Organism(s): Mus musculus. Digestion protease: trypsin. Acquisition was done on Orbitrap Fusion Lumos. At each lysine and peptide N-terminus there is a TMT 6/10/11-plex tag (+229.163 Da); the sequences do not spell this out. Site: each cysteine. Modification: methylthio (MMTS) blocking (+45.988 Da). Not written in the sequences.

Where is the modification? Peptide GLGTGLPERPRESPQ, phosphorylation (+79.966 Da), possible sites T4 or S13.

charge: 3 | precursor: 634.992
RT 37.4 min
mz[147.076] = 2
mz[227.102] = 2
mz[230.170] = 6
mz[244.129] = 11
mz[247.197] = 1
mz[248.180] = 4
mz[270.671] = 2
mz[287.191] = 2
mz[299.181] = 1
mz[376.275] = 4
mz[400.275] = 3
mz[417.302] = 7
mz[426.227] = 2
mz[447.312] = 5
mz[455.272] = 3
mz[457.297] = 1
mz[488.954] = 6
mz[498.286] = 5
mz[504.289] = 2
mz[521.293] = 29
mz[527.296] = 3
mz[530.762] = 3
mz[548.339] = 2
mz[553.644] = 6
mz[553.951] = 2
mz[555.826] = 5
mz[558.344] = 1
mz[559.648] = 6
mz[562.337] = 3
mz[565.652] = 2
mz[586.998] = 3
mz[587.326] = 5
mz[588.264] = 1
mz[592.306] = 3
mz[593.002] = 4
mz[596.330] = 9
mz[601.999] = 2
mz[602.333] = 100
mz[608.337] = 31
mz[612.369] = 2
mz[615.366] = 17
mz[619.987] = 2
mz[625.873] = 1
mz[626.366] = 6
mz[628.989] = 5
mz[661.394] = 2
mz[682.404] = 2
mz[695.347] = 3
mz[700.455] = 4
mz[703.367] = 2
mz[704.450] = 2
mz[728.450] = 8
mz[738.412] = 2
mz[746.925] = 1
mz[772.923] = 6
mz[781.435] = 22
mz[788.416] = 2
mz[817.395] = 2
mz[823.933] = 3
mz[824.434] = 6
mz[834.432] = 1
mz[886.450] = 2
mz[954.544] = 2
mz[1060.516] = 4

The site of modification is S13; the peptide is GLGTGLPERPRES[Phospho]PQ. b9²⁺ at 555.826, b5 at 615.366 and b6 at 728.450 will fit S13 but will not fit T4.

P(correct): 0.99
Ions assigned:
* 147.076 = y1
* 227.102 = y2-NH3
* 230.170 = whole tag
* 244.129 = y2
* 287.191 = b1
* 400.275 = b2
* 426.227 = y7-H3PO4²⁺
* 457.297 = b3
* 555.826 = b9²⁺
* 558.344 = b4
* 588.264 = y9²⁺
* 602.333 = prec-H3PO4³⁺
* 615.366 = b5
* 628.989 = prec-H2O³⁺
* 682.404 = b11²⁺
* 695.347 = y6-H3PO4
* 700.455 = a6
* 703.367 = y13-H3PO4²⁺
* 728.450 = b6
* 738.412 = b12-NH3²⁺
* 746.925 = b12²⁺
* 781.435 = b13-H3PO4²⁺
* 954.544 = b8